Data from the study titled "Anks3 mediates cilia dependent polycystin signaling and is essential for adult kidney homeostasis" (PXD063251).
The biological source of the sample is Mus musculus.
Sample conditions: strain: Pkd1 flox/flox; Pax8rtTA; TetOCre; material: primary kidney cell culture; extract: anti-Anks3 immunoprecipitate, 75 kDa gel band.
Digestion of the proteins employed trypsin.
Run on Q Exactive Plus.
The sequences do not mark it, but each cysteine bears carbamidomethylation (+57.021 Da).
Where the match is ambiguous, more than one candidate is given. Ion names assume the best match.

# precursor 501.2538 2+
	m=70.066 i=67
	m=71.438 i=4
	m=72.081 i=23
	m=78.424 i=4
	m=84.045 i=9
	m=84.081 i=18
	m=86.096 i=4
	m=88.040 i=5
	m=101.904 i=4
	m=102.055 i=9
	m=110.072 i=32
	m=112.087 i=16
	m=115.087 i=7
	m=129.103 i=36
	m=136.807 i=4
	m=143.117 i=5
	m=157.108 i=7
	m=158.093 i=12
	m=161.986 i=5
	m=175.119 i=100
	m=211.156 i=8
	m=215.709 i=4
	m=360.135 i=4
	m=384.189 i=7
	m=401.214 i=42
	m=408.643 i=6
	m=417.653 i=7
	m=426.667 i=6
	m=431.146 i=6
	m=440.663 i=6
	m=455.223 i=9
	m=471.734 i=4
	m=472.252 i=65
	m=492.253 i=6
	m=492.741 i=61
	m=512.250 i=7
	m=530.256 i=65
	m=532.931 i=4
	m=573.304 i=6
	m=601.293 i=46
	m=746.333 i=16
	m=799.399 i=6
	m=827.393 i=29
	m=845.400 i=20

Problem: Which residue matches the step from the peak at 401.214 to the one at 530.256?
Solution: Gap: 129.042 | Match: glutamate (E) | Residue mass: 129.043

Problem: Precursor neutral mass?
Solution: The calculation (m/z − 1.00728) × 2 returns 1000.493 Da.

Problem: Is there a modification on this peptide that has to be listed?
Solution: None.

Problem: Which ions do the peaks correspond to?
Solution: 70.066 immonium P; 72.081 immonium V; 84.045 immonium E-H2O; 88.040 immonium D; 102.055 immonium E; 112.087 immonium R-NH3; 157.108 y1-H2O; 158.093 y1-NH3; 175.119 y1; 384.189 y3-NH3; 401.214 y3; 455.223 b4-NH3; 472.252 b4; 492.253 precursor-H2O^2+; 492.741 precursor-NH3^2+; 512.250 y4-H2O; 530.256 y4; 573.304 a5; 601.293 b5; 746.333 y6; 799.399 a7; 827.393 b7; 845.400 y7

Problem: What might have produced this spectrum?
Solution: RVTDEPER - 99%

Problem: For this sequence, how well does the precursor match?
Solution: A theoretical m/z of 501.2542 puts the error at -0.7 ppm.

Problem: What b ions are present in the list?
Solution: b4, b5 and b7.

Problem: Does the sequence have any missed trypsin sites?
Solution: Count: 1. Location: after R1.